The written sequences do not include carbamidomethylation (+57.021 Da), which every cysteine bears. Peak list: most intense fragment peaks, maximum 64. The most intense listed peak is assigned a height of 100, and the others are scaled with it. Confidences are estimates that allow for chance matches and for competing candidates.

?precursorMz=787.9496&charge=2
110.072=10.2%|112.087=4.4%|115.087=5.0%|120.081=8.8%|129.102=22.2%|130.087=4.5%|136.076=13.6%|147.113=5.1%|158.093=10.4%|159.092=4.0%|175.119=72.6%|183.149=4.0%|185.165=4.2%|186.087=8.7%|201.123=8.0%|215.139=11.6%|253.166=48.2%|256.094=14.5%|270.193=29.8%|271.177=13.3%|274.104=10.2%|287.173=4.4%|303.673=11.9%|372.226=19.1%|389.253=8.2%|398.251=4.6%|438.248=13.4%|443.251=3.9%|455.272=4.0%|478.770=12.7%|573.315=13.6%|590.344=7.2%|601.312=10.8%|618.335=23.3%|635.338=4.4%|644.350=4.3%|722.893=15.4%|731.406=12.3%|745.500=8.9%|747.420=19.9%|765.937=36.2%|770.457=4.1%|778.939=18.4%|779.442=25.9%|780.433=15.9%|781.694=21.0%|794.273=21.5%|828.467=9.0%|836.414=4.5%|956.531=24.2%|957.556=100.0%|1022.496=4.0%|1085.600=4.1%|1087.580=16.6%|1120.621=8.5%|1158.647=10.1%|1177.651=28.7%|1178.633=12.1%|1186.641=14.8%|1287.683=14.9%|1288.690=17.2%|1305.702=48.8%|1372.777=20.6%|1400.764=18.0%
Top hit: IRQGYPIGAMVTLR (99%)
Mods: none | Theoretical neutral mass: 1573.8763 Da | Error: +5.3 ppm | Bonds covered: 12 of 13 | Measured neutral mass: 1573.885 Da | Residues whose order the peaks leave open: P6-I7
Peak identities:
175.119,y1
389.253,y3
747.420,y7
957.556,y9
1120.621,y10
1177.651,y11
1305.702,y12
731.406,y13++
270.193,b2
398.251,b3
455.272,b4
618.335,b5
828.467,b7
443.251,b8++
956.531,b9
478.770,b9++
1087.580,b10
1186.641,b11
1287.683,b12
644.350,b12++
1400.764,b13
158.093,y1-NH3
271.177,y2-NH3
372.226,y3-NH3
722.893,y13-NH3++
253.166,b2-NH3
438.248,b4-NH3
601.312,b5-NH3
635.338,b12-H2O++
590.344,a5
1158.647,a11
1372.777,a13
778.939,parent-H2O++
186.087,int. QG
201.123,int. VT
215.139,int. TL
112.087,R-NH3 immonium
136.076,Y immonium
779.442,parent-H2O++ 13C
1288.690,b12 13C

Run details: Taxonomy: Burkholderia sp. H5.7(2011). The digesting enzyme was trypsin. The spectra were recorded on Q Exactive.